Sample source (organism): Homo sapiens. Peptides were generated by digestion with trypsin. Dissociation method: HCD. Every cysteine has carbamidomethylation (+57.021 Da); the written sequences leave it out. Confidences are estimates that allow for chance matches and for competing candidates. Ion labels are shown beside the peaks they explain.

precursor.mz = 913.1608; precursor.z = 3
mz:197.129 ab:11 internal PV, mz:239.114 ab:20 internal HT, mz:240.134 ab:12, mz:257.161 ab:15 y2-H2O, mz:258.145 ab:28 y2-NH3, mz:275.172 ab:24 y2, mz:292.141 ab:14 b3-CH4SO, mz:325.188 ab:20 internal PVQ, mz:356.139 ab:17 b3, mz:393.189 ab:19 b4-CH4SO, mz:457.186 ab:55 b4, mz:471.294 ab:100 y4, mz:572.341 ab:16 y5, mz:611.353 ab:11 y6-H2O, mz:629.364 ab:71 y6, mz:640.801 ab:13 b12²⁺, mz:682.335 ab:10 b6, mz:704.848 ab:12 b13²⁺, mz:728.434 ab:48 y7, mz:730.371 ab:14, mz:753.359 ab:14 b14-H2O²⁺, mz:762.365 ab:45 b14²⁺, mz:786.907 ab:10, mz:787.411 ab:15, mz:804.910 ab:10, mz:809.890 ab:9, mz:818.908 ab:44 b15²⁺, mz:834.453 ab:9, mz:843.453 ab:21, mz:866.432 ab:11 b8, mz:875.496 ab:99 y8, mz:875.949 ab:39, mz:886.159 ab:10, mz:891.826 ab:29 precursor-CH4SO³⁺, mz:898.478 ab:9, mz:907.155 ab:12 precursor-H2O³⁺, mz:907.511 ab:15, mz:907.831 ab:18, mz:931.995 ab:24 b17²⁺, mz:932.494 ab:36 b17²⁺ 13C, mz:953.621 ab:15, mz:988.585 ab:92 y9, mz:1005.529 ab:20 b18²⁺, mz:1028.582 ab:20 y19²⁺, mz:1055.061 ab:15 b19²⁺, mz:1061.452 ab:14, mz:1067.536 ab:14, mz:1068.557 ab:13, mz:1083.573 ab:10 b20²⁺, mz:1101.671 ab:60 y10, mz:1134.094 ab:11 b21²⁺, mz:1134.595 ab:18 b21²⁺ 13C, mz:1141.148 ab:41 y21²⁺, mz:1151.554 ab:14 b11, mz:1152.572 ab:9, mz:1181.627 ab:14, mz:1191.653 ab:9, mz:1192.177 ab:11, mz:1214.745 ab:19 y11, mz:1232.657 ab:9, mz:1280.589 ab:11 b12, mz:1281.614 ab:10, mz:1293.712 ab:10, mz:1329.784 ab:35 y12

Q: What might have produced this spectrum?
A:
* AM[Oxidation]HTPKPSVGEEKDIIIFVGTPVQK 0.99

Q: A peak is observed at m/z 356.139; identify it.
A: m/z 356.139 is b3: the first 3 residues (AMH), charge 1+.

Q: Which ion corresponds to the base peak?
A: m/z 471.294 is assigned as y4, that is, the last 4 residues (PVQK), charge 1+.